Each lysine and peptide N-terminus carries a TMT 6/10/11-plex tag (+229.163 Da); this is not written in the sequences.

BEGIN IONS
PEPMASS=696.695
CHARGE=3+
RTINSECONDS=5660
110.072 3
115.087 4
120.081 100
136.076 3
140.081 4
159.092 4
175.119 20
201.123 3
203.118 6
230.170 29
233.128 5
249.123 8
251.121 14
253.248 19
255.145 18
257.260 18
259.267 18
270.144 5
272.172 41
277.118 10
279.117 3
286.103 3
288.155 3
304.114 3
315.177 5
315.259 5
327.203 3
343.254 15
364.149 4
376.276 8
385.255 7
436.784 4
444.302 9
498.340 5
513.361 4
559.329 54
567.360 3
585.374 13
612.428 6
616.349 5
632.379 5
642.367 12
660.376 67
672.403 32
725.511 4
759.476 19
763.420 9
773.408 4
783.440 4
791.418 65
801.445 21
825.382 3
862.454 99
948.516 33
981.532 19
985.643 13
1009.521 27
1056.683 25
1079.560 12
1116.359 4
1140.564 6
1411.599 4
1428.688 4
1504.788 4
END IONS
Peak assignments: 120.081 (imm F) | 175.119 (y1) | 201.123 (internal-SL) | 230.170 (tag ion) | 249.123 (internal-FE-CO) | 251.121 (internal-FM-CO) | 255.145 (y2-NH3) | 270.144 (internal-SSL-H2O) | 272.172 (y2) | 277.118 (internal-FE) | 279.117 (internal-FM) | 286.103 (internal-ESS-H2O) | 288.155 (internal-SSL) | 304.114 (internal-ESS) | 315.259 (a1) | 343.254 (b1) | 364.149 (internal-FES) | 385.255 (y3) | 444.302 (b2) | 498.340 (y4) | 559.329 (b3) | 567.360 (y5-H2O) | 585.374 (y5) | 632.379 (a4) | 642.367 (b4-H2O) | 660.376 (b4) | 672.403 (y6) | 763.420 (a5) | 773.408 (b5-H2O) | 783.440 (y7-H2O) | 791.418 (b5) | 801.445 (y7) | 862.454 (b6) | 948.516 (y8) | 981.532 (a7) | 1009.521 (b7) | 1079.560 (y9) | 1140.564 (b8) | 1428.688 (y12)
Possible peptides:
#1 ITDTMAFMFESSLIPR	99%
PTMs: only the fixed ones
Molecular formula: C91[13C]4H151N20[15N]O27S2
Matched intensity: 80%
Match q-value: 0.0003
Protein: Homogentisate 1,2-dioxygenase (KIW84_044122, A0A9D4XK84)
Location: 398-413
Organism: Pisum sativum
Precursor neutral mass: 2087.063 Da

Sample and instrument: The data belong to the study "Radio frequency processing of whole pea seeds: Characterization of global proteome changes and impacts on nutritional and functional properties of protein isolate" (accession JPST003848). The sample originates from Lathyrus oleraceus subsp. oleraceus. The sample: material: seed protein isolate. The protein sample was treated with trypsin for digestion. What were the spectra measured on? Q Exactive.